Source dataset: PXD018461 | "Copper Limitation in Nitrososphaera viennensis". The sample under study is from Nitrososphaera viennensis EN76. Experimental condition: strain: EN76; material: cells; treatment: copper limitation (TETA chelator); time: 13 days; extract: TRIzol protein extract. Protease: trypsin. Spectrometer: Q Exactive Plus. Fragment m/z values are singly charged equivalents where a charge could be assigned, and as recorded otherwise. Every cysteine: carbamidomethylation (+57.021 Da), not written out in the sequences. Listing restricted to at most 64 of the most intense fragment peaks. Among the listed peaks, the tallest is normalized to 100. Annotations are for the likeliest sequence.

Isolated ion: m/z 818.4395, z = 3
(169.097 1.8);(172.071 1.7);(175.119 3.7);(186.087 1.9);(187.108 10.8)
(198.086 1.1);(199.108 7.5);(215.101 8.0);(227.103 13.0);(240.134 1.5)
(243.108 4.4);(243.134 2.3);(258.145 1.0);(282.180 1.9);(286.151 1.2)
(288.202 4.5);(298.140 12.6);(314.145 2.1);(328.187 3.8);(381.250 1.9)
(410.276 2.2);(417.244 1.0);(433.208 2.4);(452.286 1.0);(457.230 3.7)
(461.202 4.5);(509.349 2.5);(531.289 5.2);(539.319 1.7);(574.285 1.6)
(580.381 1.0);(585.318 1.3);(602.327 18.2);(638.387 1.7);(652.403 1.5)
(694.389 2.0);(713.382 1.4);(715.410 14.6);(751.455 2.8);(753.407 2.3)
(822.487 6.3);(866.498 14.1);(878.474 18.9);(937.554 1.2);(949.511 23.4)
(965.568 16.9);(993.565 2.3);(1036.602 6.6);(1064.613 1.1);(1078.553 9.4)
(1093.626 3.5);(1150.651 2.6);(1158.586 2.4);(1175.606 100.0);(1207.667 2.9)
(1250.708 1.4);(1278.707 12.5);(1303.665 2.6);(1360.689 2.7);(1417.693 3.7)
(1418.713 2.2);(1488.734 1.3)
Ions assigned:
- y1, 175.119
- y2, 288.202
- y3, 417.244
- y4, 531.289
- y5, 602.327
- y6, 715.410
- y7, 878.474
- y8, 949.511
- y9, 1078.553
- y10, 1175.606
- y12, 1303.665
- y13, 1360.689
- y15, 1488.734
- b2, 215.101
- b3, 328.187
- b4, 457.230
- b5, 585.318
- b7, 753.407
- b8, 866.498
- b9, 965.568
- b10, 1036.602
- b11, 1093.626
- b12, 1150.651
- b13, 1207.667
- b14, 1278.707
- y10-NH3, 1158.586
- a2, 187.108
- a14, 1250.708
- internal PA, 169.097
- internal GGG, 172.071
- internal AN, 186.087
- internal PE-CO, 199.108
- internal PE, 227.103
- internal EK-H2O, 240.134
- internal AGGG, 243.108
- internal LE, 243.134
- internal EK, 258.145
- internal PAI, 282.180
- internal APE, 298.140
- internal PAIV, 381.250
- internal KPAI, 410.276
- internal PAIVA, 452.286
- internal PEAY, 461.202
- internal PEAYI, 574.285
Interpretation: DVLEKPAIVAGGGAPEAYIANELR (secure)
Mods: none
Matched intensity: 90%
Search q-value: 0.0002
Protein: Archaeal thermosome (ths5, A0A060HJE7)
Stretches of unproven order: D1-V2, P6-A7